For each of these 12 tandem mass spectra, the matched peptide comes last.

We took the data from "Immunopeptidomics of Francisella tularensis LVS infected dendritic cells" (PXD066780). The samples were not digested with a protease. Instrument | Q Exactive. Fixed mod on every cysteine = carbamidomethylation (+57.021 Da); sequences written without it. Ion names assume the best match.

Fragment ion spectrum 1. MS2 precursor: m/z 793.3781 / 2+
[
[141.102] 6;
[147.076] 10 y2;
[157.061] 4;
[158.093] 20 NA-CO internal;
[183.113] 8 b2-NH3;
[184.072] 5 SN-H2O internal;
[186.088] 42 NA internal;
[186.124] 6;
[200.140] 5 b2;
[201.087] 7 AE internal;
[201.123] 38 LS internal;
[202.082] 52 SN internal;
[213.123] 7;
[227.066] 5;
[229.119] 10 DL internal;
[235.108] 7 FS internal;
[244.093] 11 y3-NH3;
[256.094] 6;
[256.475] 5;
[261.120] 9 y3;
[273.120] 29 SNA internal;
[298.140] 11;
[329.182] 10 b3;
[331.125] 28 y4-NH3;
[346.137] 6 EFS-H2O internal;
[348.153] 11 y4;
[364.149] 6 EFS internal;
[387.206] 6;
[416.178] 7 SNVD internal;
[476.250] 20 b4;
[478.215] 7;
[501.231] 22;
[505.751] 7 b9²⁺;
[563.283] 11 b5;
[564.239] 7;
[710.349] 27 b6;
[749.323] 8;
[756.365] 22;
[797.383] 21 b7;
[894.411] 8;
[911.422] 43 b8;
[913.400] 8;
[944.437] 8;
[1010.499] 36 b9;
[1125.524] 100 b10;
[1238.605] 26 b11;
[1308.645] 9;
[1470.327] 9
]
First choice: KAEFSFSNVDLSNAG
Match confidence: 99%
Modified residues: none; Elemental formula: C69H104N18O25; Bonds covered: 12 of 14; Observed mass: 1584.742 Da

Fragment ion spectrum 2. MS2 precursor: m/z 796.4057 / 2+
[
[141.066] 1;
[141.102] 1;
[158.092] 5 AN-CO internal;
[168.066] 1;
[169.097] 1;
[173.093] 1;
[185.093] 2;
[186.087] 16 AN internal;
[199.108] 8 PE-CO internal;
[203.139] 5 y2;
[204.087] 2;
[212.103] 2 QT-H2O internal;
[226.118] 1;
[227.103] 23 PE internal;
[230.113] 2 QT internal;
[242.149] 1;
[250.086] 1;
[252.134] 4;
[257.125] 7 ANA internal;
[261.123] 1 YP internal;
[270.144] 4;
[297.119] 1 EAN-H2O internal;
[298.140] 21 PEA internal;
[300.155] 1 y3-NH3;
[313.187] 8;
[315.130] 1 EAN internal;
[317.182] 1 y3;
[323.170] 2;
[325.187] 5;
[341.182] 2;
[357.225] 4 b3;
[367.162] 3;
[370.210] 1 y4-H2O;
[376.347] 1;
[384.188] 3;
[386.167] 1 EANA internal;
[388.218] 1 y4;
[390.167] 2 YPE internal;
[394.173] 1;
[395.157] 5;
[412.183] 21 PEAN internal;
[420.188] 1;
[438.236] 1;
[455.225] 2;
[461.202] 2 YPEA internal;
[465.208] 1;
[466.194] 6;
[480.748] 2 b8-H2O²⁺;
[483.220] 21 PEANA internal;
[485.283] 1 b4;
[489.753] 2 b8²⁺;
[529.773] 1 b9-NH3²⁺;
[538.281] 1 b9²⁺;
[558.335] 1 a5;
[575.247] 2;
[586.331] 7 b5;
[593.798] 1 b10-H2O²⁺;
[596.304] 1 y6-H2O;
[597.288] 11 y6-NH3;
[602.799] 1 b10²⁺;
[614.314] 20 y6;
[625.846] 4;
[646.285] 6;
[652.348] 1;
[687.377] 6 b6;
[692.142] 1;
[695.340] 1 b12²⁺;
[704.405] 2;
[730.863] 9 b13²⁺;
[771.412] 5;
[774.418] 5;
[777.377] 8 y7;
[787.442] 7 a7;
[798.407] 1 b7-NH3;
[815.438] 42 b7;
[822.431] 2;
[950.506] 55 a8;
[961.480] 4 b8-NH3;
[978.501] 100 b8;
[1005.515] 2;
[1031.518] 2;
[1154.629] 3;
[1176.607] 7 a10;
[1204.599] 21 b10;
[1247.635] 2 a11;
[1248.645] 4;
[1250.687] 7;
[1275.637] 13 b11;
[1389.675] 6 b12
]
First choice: VTRQTTQYPEANAL
Match confidence: 99%
Modified residues: none; Elemental formula: C68H110N20O24; Bonds covered: 11 of 13; Observed mass: 1590.797 Da

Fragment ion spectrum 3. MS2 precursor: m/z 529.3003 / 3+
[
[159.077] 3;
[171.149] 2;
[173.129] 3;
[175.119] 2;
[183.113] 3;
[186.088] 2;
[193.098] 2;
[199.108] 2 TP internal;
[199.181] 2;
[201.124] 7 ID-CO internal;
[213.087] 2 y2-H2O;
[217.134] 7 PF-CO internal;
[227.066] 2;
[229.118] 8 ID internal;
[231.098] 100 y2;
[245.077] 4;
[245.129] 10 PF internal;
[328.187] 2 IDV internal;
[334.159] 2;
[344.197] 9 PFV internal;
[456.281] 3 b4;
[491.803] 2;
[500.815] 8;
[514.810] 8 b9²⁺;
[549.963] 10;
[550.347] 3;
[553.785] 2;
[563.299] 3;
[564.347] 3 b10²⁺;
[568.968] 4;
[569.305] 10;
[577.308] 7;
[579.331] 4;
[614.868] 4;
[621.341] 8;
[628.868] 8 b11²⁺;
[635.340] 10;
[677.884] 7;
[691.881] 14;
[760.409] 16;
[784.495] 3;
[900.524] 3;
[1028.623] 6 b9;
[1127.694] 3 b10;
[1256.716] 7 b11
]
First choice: KIDVKTPFVVEVPD
Match confidence: 90%
Modified residues: none; Elemental formula: C74H120N16O22; Bonds covered: 5 of 13; Protein's organism: Mus musculus; Observed mass: 1584.879 Da

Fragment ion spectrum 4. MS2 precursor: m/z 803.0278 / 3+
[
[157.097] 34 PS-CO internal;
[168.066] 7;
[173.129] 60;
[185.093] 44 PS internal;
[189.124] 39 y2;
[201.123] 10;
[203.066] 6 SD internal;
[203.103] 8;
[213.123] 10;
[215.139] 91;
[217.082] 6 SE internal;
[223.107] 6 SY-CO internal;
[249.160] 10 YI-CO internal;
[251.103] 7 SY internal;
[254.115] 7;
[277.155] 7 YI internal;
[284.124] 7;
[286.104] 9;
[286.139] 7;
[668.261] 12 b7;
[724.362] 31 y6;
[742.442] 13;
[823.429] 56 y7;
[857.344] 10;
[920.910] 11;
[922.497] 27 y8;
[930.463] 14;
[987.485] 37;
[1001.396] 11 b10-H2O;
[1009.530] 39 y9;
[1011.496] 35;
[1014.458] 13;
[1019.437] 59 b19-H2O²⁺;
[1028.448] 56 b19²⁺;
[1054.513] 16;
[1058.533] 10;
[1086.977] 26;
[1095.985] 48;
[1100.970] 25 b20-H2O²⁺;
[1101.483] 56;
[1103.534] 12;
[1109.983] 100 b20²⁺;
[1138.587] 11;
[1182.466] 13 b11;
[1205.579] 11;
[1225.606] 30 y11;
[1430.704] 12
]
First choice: GPSSDSHTSYYSESVVRESYIG
Match confidence: 90%
Modified residues: none; Elemental formula: C103H151N27O40; Bonds covered: 8 of 21; Observed mass: 2406.062 Da

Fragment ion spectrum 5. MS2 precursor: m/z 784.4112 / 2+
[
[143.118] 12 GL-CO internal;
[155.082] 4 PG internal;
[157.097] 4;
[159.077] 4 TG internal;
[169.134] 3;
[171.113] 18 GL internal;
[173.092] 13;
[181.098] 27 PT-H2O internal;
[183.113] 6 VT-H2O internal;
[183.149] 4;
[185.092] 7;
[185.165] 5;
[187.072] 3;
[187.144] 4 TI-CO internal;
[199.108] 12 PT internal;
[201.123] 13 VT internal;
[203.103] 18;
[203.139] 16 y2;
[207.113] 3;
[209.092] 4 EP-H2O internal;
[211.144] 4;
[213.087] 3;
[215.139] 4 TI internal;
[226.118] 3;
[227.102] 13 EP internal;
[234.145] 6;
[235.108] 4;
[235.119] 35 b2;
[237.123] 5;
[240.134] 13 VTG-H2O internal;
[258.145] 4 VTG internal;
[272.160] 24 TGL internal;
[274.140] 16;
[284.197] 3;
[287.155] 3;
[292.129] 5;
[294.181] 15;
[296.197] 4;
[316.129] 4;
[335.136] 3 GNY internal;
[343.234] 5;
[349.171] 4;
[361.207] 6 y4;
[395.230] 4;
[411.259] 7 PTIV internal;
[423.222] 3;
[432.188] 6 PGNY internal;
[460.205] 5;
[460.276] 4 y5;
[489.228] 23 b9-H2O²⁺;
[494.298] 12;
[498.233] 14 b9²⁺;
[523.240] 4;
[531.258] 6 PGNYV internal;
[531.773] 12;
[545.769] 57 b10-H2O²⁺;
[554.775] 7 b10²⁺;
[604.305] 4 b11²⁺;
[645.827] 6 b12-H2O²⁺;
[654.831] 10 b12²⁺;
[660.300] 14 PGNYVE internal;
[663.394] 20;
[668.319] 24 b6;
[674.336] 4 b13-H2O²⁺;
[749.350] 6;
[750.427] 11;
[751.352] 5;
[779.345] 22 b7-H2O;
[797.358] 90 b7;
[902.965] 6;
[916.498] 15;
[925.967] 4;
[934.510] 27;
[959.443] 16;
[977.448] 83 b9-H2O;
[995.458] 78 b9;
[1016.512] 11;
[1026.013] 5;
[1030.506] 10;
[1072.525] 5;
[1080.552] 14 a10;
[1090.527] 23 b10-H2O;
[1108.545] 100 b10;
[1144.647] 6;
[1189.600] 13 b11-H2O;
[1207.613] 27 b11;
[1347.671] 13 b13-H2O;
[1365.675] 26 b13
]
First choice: HPGNYVEPTIVTGLA
Match confidence: 99%
Modified residues: none; Elemental formula: C71H110N18O22; Bonds covered: 8 of 14; Protein's organism: Mus musculus; Observed mass: 1566.808 Da

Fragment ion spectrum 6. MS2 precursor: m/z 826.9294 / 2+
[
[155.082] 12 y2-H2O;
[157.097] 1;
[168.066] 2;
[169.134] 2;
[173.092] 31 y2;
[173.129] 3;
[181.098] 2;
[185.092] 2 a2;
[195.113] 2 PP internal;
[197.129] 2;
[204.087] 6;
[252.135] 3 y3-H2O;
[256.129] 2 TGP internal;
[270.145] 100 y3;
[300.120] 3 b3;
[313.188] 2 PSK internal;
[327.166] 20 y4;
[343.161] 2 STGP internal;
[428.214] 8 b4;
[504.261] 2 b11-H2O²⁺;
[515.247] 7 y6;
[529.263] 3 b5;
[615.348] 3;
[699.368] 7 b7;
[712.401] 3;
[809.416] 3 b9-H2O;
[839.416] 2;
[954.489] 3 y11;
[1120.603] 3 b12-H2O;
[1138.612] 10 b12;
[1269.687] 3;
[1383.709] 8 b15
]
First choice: DPSKTGIGAPTISTGPPG
Match confidence: 90%
Modified residues: none; Elemental formula: C71H117N19O26; Bonds covered: 8 of 17; Protein's organism: Mus musculus; Observed mass: 1651.844 Da

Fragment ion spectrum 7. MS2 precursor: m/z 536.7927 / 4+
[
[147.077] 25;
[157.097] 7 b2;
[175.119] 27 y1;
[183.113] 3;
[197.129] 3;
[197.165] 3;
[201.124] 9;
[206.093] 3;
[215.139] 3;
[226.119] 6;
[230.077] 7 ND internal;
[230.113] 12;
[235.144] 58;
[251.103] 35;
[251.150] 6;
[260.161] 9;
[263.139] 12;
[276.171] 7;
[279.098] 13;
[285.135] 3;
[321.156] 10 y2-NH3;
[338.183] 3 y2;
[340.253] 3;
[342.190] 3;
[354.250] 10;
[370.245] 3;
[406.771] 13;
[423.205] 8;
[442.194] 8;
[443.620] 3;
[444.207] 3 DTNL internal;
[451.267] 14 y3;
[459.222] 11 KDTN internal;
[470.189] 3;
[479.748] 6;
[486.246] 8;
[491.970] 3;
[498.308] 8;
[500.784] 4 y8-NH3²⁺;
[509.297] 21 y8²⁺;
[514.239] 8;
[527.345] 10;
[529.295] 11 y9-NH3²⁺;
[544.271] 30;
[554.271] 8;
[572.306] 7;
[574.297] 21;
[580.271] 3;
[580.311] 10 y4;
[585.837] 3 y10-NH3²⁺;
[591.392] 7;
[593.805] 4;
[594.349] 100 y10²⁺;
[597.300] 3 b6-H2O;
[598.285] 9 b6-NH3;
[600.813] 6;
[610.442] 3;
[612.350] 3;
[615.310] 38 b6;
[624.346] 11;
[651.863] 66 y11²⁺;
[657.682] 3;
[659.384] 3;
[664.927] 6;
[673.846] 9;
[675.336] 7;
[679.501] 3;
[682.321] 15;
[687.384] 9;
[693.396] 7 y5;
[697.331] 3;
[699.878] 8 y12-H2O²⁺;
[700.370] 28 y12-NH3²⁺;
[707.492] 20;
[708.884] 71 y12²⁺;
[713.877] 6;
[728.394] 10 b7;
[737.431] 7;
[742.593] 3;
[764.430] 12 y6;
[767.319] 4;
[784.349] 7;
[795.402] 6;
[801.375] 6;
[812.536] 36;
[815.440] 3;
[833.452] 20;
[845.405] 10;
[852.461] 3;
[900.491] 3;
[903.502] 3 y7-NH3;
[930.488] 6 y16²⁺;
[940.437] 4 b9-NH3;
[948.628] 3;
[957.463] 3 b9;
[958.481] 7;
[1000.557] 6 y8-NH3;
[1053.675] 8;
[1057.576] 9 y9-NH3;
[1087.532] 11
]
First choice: GVKDTNLNDLGPRALEIYR
Match confidence: 99%
Modified residues: none; Elemental formula: C93H154N28O30; Bonds covered: 13 of 18; Protein's organism: Mus musculus; Observed mass: 2143.142 Da

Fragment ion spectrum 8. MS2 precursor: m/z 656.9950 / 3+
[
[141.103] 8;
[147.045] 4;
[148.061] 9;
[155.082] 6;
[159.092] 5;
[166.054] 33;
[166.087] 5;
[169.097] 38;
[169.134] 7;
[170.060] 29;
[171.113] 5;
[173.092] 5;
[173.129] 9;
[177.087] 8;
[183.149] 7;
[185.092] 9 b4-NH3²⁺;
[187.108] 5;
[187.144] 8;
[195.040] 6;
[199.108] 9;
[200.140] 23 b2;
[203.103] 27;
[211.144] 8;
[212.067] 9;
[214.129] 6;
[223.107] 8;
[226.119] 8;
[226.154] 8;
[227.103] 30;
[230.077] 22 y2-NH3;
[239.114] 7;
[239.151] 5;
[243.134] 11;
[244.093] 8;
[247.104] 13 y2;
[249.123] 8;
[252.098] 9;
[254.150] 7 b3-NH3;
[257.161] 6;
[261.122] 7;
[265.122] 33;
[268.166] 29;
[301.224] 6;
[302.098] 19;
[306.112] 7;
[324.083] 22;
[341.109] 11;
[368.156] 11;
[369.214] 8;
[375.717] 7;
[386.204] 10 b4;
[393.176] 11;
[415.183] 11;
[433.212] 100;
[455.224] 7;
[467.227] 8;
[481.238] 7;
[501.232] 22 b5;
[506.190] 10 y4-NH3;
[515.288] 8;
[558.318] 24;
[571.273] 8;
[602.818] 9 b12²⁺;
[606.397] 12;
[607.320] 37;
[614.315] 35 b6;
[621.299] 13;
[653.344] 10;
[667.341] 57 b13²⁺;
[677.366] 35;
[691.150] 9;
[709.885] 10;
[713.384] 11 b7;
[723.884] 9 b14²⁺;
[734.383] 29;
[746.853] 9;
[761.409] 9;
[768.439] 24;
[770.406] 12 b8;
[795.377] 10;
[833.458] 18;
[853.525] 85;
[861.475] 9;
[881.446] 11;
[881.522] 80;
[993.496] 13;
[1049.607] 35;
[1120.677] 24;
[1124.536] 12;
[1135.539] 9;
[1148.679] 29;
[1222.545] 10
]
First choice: AKADDIVGPVTHEIFENN
Match confidence: 99%
Modified residues: none; Elemental formula: C86H133N23O30; Bonds covered: 10 of 17; Protein's organism: Mus musculus; Observed mass: 1967.963 Da

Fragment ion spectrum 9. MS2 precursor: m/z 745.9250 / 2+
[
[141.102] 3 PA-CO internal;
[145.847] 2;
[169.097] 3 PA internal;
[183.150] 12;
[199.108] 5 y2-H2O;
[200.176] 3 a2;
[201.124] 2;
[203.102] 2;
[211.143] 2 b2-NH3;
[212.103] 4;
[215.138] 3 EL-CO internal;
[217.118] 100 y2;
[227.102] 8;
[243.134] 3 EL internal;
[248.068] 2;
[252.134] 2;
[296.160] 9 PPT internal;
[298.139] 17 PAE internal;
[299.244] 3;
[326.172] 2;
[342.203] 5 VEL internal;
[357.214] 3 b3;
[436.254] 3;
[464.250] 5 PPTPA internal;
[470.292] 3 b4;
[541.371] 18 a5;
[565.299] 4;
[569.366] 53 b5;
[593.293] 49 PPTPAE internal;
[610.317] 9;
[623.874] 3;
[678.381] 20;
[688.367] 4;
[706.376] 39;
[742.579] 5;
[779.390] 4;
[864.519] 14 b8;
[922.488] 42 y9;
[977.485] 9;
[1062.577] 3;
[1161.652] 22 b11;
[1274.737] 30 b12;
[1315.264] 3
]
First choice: KVELVPPTPAEIPT
Match confidence: 90%
Modified residues: none; Elemental formula: C69H115N15O21; Bonds covered: 6 of 13; Protein's organism: Mus musculus; Observed mass: 1489.835 Da

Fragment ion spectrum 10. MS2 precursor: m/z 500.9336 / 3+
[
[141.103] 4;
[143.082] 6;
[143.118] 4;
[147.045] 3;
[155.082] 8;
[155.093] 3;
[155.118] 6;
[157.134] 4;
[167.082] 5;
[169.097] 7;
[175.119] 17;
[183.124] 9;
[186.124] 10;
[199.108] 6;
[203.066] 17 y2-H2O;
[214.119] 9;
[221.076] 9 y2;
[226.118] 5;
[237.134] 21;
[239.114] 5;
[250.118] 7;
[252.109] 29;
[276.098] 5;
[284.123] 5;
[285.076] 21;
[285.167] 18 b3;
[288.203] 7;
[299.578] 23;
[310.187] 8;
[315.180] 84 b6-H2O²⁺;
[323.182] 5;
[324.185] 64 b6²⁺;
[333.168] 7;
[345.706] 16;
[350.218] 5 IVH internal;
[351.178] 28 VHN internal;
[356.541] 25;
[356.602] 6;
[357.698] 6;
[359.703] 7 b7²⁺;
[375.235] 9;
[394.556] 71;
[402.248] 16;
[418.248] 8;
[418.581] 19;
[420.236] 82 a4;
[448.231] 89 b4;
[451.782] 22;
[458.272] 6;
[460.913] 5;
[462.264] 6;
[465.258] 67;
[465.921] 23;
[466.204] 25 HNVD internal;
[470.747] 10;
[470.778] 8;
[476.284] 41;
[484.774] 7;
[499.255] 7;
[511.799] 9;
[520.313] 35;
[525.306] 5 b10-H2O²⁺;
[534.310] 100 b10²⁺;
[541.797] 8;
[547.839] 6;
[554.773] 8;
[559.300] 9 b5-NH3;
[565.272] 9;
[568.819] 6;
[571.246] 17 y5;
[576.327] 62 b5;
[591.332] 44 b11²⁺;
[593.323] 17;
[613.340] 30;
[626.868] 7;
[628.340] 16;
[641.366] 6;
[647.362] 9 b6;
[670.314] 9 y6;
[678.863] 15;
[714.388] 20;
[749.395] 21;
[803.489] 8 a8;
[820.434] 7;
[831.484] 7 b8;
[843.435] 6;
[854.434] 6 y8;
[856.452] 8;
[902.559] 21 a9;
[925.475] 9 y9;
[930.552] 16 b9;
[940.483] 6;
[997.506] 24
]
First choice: RAGYKAAIVHNVDS
Match confidence: 99%
Modified residues: none; Elemental formula: C65H105N21O20; Bonds covered: 10 of 13; Protein's organism: Mus musculus; Observed mass: 1499.779 Da

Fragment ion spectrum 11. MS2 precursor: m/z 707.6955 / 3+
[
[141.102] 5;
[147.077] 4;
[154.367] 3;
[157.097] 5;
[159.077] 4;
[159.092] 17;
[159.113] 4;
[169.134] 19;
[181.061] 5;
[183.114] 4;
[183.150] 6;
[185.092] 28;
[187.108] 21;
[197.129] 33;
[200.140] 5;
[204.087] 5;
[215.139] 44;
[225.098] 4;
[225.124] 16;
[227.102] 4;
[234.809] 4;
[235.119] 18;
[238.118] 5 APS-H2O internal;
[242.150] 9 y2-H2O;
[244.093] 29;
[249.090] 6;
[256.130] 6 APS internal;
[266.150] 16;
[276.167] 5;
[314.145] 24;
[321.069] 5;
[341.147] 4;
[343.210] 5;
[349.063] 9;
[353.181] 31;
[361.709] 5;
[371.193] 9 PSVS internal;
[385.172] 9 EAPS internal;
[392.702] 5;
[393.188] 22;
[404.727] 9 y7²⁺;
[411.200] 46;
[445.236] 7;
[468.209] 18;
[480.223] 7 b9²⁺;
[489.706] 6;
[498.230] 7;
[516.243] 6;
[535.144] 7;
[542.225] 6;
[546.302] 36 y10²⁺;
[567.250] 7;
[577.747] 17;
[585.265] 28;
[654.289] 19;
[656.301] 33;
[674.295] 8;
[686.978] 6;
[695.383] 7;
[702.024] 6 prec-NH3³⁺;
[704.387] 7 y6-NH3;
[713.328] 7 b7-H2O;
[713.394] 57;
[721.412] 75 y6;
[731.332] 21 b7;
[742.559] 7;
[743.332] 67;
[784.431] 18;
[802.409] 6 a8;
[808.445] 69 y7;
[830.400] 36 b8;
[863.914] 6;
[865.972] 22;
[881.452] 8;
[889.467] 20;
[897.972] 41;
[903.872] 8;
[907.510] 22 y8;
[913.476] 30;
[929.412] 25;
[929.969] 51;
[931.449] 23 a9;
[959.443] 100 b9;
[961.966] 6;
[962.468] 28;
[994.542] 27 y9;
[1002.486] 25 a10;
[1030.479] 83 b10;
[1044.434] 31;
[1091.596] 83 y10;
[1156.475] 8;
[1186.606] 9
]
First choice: DGREVSSVEAPSVSPARHQL
Match confidence: 90%
Modified residues: none; Elemental formula: C88H145N29O32; Bonds covered: 8 of 19; Protein's organism: Mus musculus; Observed mass: 2120.065 Da

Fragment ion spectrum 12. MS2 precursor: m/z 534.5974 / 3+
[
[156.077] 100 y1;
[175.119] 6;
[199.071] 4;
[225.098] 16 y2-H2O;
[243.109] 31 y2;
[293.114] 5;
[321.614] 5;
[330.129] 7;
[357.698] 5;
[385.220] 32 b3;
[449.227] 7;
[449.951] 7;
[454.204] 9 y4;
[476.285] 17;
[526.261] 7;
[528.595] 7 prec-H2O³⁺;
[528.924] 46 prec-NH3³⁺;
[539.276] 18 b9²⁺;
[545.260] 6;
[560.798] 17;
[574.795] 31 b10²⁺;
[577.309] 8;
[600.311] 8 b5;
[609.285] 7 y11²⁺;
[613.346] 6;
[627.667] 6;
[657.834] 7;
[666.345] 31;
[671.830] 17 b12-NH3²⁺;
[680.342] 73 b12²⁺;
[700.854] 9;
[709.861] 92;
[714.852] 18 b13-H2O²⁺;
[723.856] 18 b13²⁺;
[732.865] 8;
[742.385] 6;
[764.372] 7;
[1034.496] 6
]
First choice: RLDSQYRASAPNSH
Match confidence: 90%
Modified residues: none; Elemental formula: C66H104N24O23; Bonds covered: 6 of 13; Protein's organism: Mus musculus; Observed mass: 1600.770 Da